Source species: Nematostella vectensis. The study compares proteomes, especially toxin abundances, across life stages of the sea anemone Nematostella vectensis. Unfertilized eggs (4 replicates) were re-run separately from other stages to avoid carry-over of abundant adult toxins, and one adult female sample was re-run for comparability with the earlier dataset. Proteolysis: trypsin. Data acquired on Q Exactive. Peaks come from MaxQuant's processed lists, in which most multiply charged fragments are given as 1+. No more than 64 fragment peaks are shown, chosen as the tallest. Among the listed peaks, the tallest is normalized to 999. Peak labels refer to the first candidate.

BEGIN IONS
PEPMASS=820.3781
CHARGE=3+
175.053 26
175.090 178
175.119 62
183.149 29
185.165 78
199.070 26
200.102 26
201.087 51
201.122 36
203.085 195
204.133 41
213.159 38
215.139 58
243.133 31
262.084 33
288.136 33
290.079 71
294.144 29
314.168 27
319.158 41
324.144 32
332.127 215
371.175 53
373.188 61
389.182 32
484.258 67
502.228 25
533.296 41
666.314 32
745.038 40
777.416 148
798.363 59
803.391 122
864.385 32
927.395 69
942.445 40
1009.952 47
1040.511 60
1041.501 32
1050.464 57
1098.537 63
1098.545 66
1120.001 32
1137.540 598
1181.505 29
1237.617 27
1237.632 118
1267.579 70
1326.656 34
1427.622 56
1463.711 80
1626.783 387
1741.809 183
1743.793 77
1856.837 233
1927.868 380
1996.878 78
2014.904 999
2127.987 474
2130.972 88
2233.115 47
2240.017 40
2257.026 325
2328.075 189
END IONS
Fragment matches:
175.119 y1
942.445 y7
1098.545 y8
1326.656 y10
1463.711 y11
1626.783 y12
1741.809 y13
1856.837 y14
1927.868 y15
2014.904 y16
2127.987 y17
2257.026 y18
2328.075 y19
203.085 b2
332.127 b3
1996.878 y16-H2O
2240.017 y18-NH3
1120.001 y18-H2O²⁺
175.090 a2
201.087 int. AE
201.122 int. LS
215.139 int. EL-CO
243.133 int. EL
314.168 int. AEL
Peptide matches:
1. MAELSADDYHLDRPLYYAC[+57.0215]R (0.99)
Modified residues: carbamidomethylation on C19; Bonds covered: 13 of 19; Measured neutral mass: 2458.112 Da; Order not fixed by the main ion series: L11-D12, P14-C19